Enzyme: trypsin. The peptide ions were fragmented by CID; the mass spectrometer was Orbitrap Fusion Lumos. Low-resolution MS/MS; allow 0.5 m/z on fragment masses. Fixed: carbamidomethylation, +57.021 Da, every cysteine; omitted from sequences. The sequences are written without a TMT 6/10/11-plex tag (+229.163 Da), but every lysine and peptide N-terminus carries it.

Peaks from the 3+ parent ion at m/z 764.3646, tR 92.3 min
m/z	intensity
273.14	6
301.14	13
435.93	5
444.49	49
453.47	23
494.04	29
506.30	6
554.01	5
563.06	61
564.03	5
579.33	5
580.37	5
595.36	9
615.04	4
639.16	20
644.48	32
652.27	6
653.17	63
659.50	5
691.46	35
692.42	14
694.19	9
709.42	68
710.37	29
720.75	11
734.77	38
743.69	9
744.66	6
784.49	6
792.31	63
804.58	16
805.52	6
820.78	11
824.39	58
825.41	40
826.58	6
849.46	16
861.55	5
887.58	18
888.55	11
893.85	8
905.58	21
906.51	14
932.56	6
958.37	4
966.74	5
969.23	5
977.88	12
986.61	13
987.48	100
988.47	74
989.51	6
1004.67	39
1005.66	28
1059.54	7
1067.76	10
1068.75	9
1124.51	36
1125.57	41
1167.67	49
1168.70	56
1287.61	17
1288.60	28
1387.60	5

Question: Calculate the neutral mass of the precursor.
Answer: It is 2290.072 Da, since (m/z − 1.00728) × 3 gives that value.

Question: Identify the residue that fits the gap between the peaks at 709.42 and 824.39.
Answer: Gap: 114.97 | Match: aspartate (D) | Residue mass: 115.03

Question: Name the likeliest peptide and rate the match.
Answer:
- FEGQITVYHYDGGPCYR | 0.99

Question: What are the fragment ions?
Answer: b(6) 2+ 453.47 | y(8) 2+ or b(7)-H2O 2+ 494.04 | b(2) 506.30 | y(9)-H2O 2+ 554.01 | y(9) 2+ 563.06 | y(4) 595.36 | y(16) 3+ 639.16 | y(10) 2+ 644.48 | y(5) 652.27 | b(9) 2+ 653.17 | b(4) 691.46 | b(4) M+1 692.42 | y(11) 2+ 694.19 | y(6) 709.42 | y(6) M+1 710.37 | b(10) 2+ 734.77 | b(11) 2+ 792.31 | b(5) 804.58 | b(5) M+1 805.52 | b(12) 2+ 820.78 | y(7) 824.39 | y(7) M+1 825.41 | b(6)-H2O 887.58 | y(15) 2+ 893.85 | b(6) 905.58 | b(6) M+1 906.51 | b(15) 2+ 977.88 | b(7)-H2O 986.61 | y(8) 987.48 | y(8) M+1 988.47 | b(7) 1004.67 | b(7) M+1 1005.66 | y(9) 1124.51 | b(8) 1167.67 | y(10) 1287.61

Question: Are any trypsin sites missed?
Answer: Count: 0.

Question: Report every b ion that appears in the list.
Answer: b2, b4, b5, b6, b7, b8, b9, b10, b11, b12 and b15.

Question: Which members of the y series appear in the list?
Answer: y4, y5, y6, y7, y8, y9, y10, y11, y15 and y16.

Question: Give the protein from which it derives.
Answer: Adenylyltransferase and sulfurtransferase MOCS3 (MOCS3, O95396), residues 208 to 224.